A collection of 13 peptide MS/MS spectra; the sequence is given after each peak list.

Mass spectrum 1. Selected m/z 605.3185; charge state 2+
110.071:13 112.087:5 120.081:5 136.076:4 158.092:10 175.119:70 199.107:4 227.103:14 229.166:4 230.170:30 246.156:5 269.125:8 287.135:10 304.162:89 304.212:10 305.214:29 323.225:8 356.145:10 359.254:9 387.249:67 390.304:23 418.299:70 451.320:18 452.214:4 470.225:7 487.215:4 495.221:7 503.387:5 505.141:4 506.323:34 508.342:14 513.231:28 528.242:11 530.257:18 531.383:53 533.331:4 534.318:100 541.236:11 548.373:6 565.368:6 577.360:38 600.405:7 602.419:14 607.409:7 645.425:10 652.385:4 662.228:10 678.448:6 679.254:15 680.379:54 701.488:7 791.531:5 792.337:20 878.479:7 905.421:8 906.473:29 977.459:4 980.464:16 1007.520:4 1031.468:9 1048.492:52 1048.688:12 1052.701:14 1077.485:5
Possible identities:
  [+304.2071]-LLC[+45.9877]PEER	very likely
What each peak is: {"175.119": "y1", "304.162": "y2", "530.257": "y4", "679.254": "y5", "792.337": "y6", "418.299": "b1", "531.383": "b2", "680.379": "b3", "906.473": "b5", "158.092": "y1-NH3", "287.135": "y2-NH3", "513.231": "y4-NH3", "662.228": "y5-NH3", "390.304": "a1", "503.387": "a2", "652.385": "a3", "878.479": "a5", "199.107": "internal PE-CO", "227.103": "internal PE", "356.145": "internal PEE", "505.141": "internal C[+45.9877]PEE", "112.087": "R-NH3 immonium", "305.214": "cleaved tag"}

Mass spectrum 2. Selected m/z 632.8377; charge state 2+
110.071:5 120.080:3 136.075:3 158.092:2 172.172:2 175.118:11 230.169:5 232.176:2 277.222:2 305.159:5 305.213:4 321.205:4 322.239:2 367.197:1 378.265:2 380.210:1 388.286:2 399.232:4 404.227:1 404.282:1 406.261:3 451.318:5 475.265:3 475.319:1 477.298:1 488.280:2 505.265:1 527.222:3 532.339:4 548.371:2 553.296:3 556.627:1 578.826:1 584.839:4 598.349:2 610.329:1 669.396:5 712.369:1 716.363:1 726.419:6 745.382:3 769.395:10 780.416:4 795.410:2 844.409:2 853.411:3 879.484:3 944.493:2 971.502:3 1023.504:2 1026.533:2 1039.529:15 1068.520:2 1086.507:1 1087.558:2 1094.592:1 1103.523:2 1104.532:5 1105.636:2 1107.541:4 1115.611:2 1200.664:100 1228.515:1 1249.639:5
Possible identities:
  (+304.21)-TM(+15.99)YQVFR	very likely
What each peak is: {"175.118": "y1", "712.369": "y5", "406.261": "b1", "553.296": "b2", "716.363": "b3", "844.409": "b4", "158.092": "y1-NH3", "305.159": "y2-NH3", "404.227": "y3-NH3", "795.410": "y6-CH4SO", "780.416": "b4-CH4SO", "879.484": "b5-CH4SO", "378.265": "a1", "120.080": "F immonium", "136.075": "Y immonium", "305.213": "cleaved tag"}

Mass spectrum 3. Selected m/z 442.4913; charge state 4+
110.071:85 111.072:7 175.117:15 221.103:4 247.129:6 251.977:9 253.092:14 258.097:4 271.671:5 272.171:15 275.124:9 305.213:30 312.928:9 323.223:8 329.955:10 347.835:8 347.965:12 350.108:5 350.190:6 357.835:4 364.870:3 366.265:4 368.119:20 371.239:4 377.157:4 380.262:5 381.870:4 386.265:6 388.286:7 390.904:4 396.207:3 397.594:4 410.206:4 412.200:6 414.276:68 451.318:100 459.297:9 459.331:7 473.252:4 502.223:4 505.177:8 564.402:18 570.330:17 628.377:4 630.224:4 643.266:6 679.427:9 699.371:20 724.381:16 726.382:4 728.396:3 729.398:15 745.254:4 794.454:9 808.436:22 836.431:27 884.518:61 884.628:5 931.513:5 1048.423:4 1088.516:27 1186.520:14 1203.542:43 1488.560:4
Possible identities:
  (+304.21)-HQEHHDDIK(+304.21)	near certain
What each peak is: {"451.318": "y1", "564.402": "y2", "679.427": "y3", "794.454": "y4", "931.513": "y5", "570.330": "b2", "699.371": "b3", "350.190": "b3^2+", "836.431": "b4", "1088.516": "b6", "1203.542": "b7", "410.206": "b4-NH3^2+", "1186.520": "b7-NH3", "414.276": "a1", "808.436": "a4", "247.129": "internal HH-CO", "253.092": "internal HD", "275.124": "internal HH", "368.119": "internal HDD", "505.177": "internal HHDD", "110.071": "H immonium", "305.213": "cleaved tag", "111.072": "H immonium isotope"}

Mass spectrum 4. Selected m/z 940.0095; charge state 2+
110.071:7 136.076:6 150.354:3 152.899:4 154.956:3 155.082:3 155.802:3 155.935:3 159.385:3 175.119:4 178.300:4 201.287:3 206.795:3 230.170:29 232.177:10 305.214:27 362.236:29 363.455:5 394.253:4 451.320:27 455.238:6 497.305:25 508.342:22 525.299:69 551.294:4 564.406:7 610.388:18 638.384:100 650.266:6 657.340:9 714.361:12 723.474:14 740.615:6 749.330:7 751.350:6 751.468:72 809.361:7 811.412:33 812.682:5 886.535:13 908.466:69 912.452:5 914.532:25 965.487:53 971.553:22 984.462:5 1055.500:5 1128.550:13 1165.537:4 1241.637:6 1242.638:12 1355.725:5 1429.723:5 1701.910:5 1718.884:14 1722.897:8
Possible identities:
  [+304.2071]-GYLLYGPPGC[+45.9877]GK[+304.2071]	very likely
What each peak is: {"451.320": "y1", "508.342": "y2", "657.340": "y3", "714.361": "y4", "811.412": "y5", "908.466": "y6", "965.487": "y7", "1128.550": "y8", "1241.637": "y9", "362.236": "b1", "525.299": "b2", "638.384": "b3", "751.468": "b4", "914.532": "b5", "971.553": "b6", "497.305": "a2", "610.388": "a3", "723.474": "a4", "886.535": "a5", "155.082": "internal GP", "136.076": "Y immonium", "305.214": "cleaved tag"}

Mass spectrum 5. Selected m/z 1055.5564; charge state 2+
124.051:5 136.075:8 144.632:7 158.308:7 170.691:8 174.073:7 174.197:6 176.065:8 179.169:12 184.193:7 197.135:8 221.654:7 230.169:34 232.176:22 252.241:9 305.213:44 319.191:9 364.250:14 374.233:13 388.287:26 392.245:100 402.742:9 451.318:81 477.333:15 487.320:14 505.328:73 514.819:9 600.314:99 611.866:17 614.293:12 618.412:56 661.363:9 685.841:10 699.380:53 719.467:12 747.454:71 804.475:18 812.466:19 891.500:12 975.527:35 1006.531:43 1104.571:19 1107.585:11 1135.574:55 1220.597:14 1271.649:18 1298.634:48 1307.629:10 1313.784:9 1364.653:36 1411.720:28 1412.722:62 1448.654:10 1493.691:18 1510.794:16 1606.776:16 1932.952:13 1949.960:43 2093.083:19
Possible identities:
  [+304.2071]-SILEGSDEYLVC[+45.9877]K[+304.2071]	very likely
What each peak is: {"451.318": "y1", "600.314": "y2", "699.380": "y3", "812.466": "y4", "975.527": "y5", "1104.571": "y6", "392.245": "b1", "505.328": "b2", "618.412": "b3", "747.454": "b4", "804.475": "b5", "891.500": "b6", "1006.531": "b7", "1135.574": "b8", "1298.634": "b9", "1411.720": "b10", "1510.794": "b11", "487.320": "b2-H2O", "364.250": "a1", "477.333": "a2", "1107.585": "a8", "136.075": "Y immonium", "305.213": "cleaved tag"}

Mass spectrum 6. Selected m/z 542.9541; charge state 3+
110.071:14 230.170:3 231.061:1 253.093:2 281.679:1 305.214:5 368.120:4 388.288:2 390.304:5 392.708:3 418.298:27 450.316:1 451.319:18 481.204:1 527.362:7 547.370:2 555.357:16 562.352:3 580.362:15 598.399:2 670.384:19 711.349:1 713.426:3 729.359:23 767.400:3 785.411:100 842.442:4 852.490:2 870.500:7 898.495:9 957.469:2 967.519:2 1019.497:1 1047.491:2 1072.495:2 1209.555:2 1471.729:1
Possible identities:
  [+304.2071]-LHDDLC[+45.9877]EK[+304.2071]	very likely
What each peak is: {"451.319": "y1", "580.362": "y2", "729.359": "y3", "842.442": "y4", "957.469": "y5", "1072.495": "y6", "1209.555": "y7", "418.298": "b1", "555.357": "b2", "670.384": "b3", "785.411": "b4", "898.495": "b5", "1047.491": "b6", "562.352": "y2-H2O", "281.679": "y2-H2O^2+", "711.349": "y3-H2O", "767.400": "b4-H2O", "390.304": "a1", "527.362": "a2", "870.500": "a5", "1019.497": "a6", "231.061": "internal DD", "253.093": "internal HD", "368.120": "internal HDD", "481.204": "internal HDDL", "110.071": "H immonium", "305.214": "cleaved tag"}

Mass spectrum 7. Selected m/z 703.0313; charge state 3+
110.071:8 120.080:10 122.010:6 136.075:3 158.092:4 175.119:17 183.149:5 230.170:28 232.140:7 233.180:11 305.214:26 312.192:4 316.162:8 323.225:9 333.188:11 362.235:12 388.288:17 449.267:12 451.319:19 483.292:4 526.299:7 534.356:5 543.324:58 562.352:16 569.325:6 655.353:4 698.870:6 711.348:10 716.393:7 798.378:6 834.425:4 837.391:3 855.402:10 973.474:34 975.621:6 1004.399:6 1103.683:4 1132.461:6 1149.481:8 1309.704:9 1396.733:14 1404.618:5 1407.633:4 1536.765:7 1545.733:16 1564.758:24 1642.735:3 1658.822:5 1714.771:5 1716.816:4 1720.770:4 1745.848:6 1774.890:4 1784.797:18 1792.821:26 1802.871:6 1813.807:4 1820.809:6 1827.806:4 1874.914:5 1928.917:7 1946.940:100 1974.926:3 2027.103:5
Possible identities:
  [+304.2071]-GSLC[+45.9877]SGC[+45.9877]QK[+304.2071]PITGR	very likely
What each peak is: {"175.119": "y1", "232.140": "y2", "333.188": "y3", "543.324": "y5", "975.621": "y6", "1103.683": "y7", "1309.704": "y9", "655.353": "y9^2+", "1396.733": "y10", "698.870": "y10^2+", "1545.733": "y11", "1658.822": "y12", "1745.848": "y13", "362.235": "b1", "449.267": "b2", "562.352": "b3", "711.348": "b4", "798.378": "b5", "855.402": "b6", "1004.399": "b7", "1132.461": "b8", "1564.758": "b9", "1774.890": "b11", "158.092": "y1-NH3", "316.162": "y3-NH3", "526.299": "y5-NH3", "837.391": "b6-H2O", "534.356": "a3", "1536.765": "a9", "312.192": "internal PIT", "305.214": "cleaved tag"}

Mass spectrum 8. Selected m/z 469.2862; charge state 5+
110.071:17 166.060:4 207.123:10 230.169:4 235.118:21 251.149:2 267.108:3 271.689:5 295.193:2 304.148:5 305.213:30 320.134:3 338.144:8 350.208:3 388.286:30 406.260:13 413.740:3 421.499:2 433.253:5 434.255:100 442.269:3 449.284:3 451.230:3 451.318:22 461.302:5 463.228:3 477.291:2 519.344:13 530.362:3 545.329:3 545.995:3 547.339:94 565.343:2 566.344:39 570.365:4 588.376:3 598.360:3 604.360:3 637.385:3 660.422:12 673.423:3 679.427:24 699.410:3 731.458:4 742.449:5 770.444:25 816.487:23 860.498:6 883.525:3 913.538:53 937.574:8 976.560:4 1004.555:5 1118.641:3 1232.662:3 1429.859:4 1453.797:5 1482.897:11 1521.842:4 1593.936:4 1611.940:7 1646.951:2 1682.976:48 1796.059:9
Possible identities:
  (+304.21)-ELIAEHK(+304.21)PHIDK(+304.21)	near certain
What each peak is: {"451.318": "y1", "566.344": "y2", "679.427": "y3", "816.487": "y4", "913.538": "y5", "673.423": "y6^2+", "449.284": "y6^3+", "1482.897": "y7", "1611.940": "y8", "1682.976": "y9", "1796.059": "y10", "434.255": "b1", "547.339": "b2", "660.422": "b3", "731.458": "b4", "860.498": "b5", "1429.859": "b7", "477.291": "b7^3+", "1593.936": "y8-H2O", "1646.951": "b9-NH3", "406.260": "a1", "519.344": "a2", "207.123": "internal PH-CO", "235.118": "internal PH", "251.149": "internal HI", "267.108": "internal EH", "320.134": "internal AEH-H2O", "338.144": "internal AEH", "451.230": "internal IAEH", "463.228": "internal PHID", "530.362": "internal K(+304.21)P", "570.365": "internal HK(+304.21)", "699.410": "internal EHK(+304.21)", "770.444": "internal AEHK(+304.21)", "110.071": "H immonium", "305.213": "cleaved tag"}

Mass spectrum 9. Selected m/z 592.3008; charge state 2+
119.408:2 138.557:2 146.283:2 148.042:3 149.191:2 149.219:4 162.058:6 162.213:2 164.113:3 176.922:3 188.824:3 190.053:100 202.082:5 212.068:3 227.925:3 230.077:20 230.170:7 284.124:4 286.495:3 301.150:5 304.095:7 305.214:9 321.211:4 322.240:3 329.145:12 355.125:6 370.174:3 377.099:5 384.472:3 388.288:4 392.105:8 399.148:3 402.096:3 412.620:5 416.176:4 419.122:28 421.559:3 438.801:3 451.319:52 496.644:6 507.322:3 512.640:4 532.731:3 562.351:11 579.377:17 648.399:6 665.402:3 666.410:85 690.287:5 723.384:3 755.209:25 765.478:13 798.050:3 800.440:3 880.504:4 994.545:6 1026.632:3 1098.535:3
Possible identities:
  (+42.01)-M(+15.99)NDVSQK(+304.21)	near certain
What each peak is: {"451.319": "y1", "579.377": "y2", "666.410": "y3", "765.478": "y4", "880.504": "y5", "994.545": "y6", "190.053": "b1", "304.095": "b2", "419.122": "b3", "562.351": "y2-NH3", "648.399": "y3-H2O", "355.125": "b3-CH4SO", "402.096": "b3-NH3", "162.058": "a1", "202.082": "internal ND-CO", "230.077": "internal ND", "329.145": "internal NDV", "416.176": "internal NDVS", "305.214": "cleaved tag"}

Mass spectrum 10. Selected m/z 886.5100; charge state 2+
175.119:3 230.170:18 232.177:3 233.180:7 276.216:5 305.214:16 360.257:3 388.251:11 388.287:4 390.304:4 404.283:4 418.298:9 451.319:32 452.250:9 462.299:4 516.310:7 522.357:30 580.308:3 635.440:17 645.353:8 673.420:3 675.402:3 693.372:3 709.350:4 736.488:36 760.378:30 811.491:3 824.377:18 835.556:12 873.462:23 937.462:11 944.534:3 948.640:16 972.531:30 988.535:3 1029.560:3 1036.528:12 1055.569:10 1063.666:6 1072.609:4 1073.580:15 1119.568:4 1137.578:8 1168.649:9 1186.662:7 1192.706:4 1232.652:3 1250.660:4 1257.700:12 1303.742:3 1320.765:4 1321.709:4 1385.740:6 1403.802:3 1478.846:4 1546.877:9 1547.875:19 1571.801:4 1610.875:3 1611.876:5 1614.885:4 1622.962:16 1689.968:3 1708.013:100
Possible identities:
  (+304.21)-M(+15.99)QEDLVTLAK(+304.21)	near certain
What each peak is: {"451.319": "y1", "522.357": "y2", "635.440": "y3", "736.488": "y4", "835.556": "y5", "948.640": "y6", "1063.666": "y7", "1192.706": "y8", "1320.765": "y9", "452.250": "b1", "580.308": "b2", "709.350": "b3", "824.377": "b4", "937.462": "b5", "1036.528": "b6", "1137.578": "b7", "1250.660": "b8", "1321.709": "b9", "1303.742": "y9-NH3", "516.310": "b2-CH4SO", "645.353": "b3-CH4SO", "760.378": "b4-CH4SO", "873.462": "b5-CH4SO", "972.531": "b6-CH4SO", "1073.580": "b7-CH4SO", "1119.568": "b7-H2O", "1186.662": "b8-CH4SO", "1232.652": "b8-H2O", "1257.700": "b9-CH4SO", "305.214": "cleaved tag"}

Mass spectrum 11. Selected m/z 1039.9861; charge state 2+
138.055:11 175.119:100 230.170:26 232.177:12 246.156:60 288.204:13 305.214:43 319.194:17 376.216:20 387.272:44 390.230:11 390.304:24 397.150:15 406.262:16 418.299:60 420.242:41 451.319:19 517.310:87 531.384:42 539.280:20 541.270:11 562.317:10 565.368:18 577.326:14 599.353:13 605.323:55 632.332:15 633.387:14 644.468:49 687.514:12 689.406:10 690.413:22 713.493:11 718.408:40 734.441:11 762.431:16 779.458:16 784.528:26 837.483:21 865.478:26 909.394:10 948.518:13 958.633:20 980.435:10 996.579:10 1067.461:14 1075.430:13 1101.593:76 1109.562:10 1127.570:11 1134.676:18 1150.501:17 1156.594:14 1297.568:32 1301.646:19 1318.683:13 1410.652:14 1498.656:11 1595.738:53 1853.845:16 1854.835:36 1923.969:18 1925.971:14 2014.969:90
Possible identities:
  [+304.2071]-DGQIFM[+15.9949]SAC[+45.9877]QDQTIR	very likely
What each peak is: {"175.119": "y1", "288.204": "y2", "517.310": "y4", "632.332": "y5", "909.394": "y7", "980.435": "y8", "1067.461": "y9", "420.242": "b1", "605.323": "b3", "718.408": "b4", "865.478": "b5", "1150.501": "y10-CH4SO", "1297.568": "y11-CH4SO", "1410.652": "y12-CH4SO", "1595.738": "y14-CH4SO", "948.518": "b6-CH4SO", "577.326": "a3", "690.413": "a4", "837.483": "a5", "305.214": "cleaved tag"}

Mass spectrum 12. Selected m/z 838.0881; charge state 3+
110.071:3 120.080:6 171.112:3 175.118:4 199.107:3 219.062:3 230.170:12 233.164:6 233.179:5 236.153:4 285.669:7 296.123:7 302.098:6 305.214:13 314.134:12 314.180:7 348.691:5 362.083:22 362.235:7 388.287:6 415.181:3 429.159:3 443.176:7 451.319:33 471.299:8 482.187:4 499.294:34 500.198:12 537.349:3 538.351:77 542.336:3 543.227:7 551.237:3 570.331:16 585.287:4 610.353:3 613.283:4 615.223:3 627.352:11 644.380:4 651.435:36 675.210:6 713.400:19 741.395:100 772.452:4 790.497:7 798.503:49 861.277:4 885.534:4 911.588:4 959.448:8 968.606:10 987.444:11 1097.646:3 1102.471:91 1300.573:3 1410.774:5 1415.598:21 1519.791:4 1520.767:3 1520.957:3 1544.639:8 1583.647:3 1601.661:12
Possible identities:
  [+304.2071]-GHAGNPC[+45.9877]DPTDEGIFISK[+304.2071]	very likely
What each peak is: {"451.319": "y1", "538.351": "y2", "651.435": "y3", "798.503": "y4", "911.588": "y5", "968.606": "y6", "1097.646": "y7", "1410.774": "y10", "362.235": "b1", "499.294": "b2", "570.331": "b3", "285.669": "b3^2+", "627.352": "b4", "314.180": "b4^2+", "741.395": "b5", "987.444": "b7", "1102.471": "b8", "1300.573": "b10", "1415.598": "b11", "1544.639": "b12", "1601.661": "b13", "543.227": "b8-NH3^2+", "1583.647": "b13-H2O", "471.299": "a2", "542.336": "a3", "713.400": "a5", "959.448": "a7", "171.112": "internal GI", "199.107": "internal PT", "296.123": "internal DPT-H2O", "302.098": "internal DEG", "314.134": "internal DPT", "362.083": "internal PC[+45.9877]D", "415.181": "internal DEGI", "429.159": "internal DPTD", "443.176": "internal PTDE", "500.198": "internal PTDEG", "613.283": "internal PTDEGI", "675.210": "internal PC[+45.9877]DPTD", "110.071": "H immonium", "120.080": "F immonium", "305.214": "cleaved tag"}

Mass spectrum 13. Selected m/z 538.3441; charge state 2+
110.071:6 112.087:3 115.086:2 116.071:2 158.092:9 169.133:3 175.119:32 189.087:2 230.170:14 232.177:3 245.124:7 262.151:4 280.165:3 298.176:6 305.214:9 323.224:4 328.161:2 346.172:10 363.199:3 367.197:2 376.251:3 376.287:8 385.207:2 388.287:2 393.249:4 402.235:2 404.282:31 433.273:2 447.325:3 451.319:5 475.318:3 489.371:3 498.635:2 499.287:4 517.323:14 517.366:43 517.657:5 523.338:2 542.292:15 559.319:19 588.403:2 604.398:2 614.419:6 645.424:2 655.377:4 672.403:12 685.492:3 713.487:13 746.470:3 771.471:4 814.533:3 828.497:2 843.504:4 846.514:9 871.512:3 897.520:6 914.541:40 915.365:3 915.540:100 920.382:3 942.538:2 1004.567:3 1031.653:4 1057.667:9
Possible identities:
  (+304.21)-VIPVTSR	near certain
What each peak is: {"175.119": "y1", "262.151": "y2", "363.199": "y3", "559.319": "y5", "280.165": "y5^2+", "672.403": "y6", "404.282": "b1", "517.366": "b2", "614.419": "b3", "713.487": "b4", "814.533": "b5", "158.092": "y1-NH3", "245.124": "y2-NH3", "346.172": "y3-NH3", "542.292": "y5-NH3", "655.377": "y6-NH3", "376.287": "a1", "489.371": "a2", "685.492": "a4", "189.087": "internal TS", "298.176": "internal PVT", "385.207": "internal PVTS", "112.087": "R-NH3 immonium", "305.214": "cleaved tag"}

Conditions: Species sampled: Mus musculus. Proteins were cut into peptides with trypsin. Run on Orbitrap Fusion Lumos.